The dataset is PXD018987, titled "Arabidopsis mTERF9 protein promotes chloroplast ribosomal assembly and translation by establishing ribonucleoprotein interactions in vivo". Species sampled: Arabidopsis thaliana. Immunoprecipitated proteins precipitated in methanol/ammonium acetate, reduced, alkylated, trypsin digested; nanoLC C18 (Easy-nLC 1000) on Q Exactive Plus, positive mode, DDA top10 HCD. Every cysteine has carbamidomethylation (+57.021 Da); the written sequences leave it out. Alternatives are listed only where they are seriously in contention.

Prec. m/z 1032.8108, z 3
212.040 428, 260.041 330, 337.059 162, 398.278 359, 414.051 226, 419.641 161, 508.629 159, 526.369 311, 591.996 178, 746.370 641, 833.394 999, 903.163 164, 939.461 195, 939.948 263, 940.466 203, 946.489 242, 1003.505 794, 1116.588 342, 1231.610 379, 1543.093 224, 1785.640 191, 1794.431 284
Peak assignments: no assignments
Peptide: unknown
Precursor neutral mass: 3095.411 Da